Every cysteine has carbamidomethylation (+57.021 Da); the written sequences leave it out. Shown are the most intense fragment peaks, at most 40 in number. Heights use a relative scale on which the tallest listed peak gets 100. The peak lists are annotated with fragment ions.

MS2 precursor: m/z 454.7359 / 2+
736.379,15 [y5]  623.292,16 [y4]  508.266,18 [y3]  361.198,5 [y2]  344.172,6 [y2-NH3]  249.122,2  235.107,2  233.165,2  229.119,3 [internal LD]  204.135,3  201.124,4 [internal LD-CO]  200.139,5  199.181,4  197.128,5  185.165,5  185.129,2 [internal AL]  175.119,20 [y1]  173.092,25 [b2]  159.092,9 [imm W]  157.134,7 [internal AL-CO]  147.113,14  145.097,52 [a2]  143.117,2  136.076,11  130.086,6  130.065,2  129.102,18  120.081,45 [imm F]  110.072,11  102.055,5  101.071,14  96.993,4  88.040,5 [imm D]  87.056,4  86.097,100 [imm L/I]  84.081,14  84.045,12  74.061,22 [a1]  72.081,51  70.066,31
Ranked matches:
* TALDFWR: 0.99
Monoisotopic mass: 907.4552 Da
Precursor error: +2.2 ppm
Explained intensity: 61%
Backbone bonds with an ion: 5 of 6
Neutral mass: 907.457 Da

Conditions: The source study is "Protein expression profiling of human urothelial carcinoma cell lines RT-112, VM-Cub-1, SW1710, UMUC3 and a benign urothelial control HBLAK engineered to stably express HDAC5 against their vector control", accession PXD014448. Sampled organism(s): Homo sapiens. Conditions of this sample: strain: SW1710; material: cultured cells; genotype: empty vector control; health: urothelial carcinoma; medium: DMEM GlutaMAX with 10% fetal calf serum. Proteolytic enzyme: trypsin. Precursors were fragmented using HCD; instrument: Q Exactive.